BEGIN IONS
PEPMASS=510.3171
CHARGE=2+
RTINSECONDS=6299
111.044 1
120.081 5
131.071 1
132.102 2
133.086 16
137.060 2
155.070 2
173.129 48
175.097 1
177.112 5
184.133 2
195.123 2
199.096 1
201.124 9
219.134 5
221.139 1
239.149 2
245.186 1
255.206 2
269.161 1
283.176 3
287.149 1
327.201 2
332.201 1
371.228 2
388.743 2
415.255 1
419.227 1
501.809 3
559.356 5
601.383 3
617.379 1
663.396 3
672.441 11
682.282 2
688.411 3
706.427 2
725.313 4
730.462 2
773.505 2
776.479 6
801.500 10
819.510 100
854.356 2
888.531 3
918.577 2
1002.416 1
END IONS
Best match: TVFLRLASL, 99%
Chemical formula: C48H82N12O12
Calculated monoisotopic mass: 1018.6175 Da
Error: +2.1 ppm
Intensity explained: 71%
Bonds covered: 8 of 8
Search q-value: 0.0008
Peaks accounted for:
819.510  y7
173.129  a2
672.441  y6
801.500  b7
201.124  b2
120.081  imm(F)
219.134  y2
559.356  y5
501.809  parent-17^2
888.531  b8
773.505  a7
132.102  y1
918.577  y8
730.462  b6
617.379  b5

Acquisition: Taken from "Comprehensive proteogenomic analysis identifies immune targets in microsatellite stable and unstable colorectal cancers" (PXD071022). This one is from Homo sapiens. Recorded for this sample: material: primary tumor tissue (colon); clinical group: colorectal adenocarcinoma; extract: HLA class I peptides (W6/32 immunoprecipitation). Keep in mind that nobody digested this sample with a protease before measuring it. Note that the instrument was Orbitrap Ascend.